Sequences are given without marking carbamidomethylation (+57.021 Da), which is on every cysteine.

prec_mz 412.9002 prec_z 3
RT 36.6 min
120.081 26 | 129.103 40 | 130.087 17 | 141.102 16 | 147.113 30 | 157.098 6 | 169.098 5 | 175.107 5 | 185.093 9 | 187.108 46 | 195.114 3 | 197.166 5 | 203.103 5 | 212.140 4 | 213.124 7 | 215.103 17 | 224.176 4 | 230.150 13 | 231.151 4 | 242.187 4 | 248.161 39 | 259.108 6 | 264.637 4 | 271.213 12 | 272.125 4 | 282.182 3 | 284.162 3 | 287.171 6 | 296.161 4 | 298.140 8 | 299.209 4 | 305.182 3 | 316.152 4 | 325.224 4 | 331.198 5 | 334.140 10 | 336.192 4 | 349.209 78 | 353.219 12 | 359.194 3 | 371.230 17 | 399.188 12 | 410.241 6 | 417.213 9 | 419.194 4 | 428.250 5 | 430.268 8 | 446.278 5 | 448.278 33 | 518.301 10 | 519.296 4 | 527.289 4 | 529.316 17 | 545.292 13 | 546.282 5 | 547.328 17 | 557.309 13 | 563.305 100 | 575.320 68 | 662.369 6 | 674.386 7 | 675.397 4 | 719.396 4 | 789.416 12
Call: KIEFGVDVTTK, probability 0.99
Modified residues: none
Elemental formula: C56H93N13O18
Theoretical neutral mass: 1235.6762 Da
Mass error: +2.1 ppm
Matched intensity: 82%
Cleavages seen: 9 of 10
Source protein: Bifunctional phosphoribosylaminoimidazole carboxylase/phosphoribosylaminoimidazole succinocarboxamide synthetase (PAICS, P22234)
Residues: 191-201
Taxon: Homo sapiens
Neutral mass: 1235.679 Da
Matched peaks: y1 = 147.113; y2 = 248.161; y3 = 349.209; y3++ = 175.107; y4 = 448.278; y5 = 563.305; y6 = 662.369; y7 = 719.396; b2 = 242.187; b3 = 371.230; b4 = 518.301; b5 = 575.320; b6 = 674.386; b7 = 789.416; y1-H2O = 129.103; y1-NH3 = 130.087; y2-H2O = 230.150; y3-H2O = 331.198; y4-H2O = 430.268; y5-H2O = 545.292; y5-NH3 = 546.282; b2-H2O = 224.176; b3-H2O = 353.219; b5-H2O = 557.309; a5 = 547.328; int(GV) = 157.098; int(TT-H2O) = 185.093; int(VD-CO) = 187.108; int(TT) = 203.103; int(VD) = 215.103; int(GVD) = 272.125; int(DVT-H2O) = 298.140; int(DVT) = 316.152; int(EFG) = 334.140; int(FGVD) = 419.194; imm F = 120.081; y2-H2O isotope = 231.151

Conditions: In terms of species, the sample is from Homo sapiens. The experiment used HCD for fragmentation.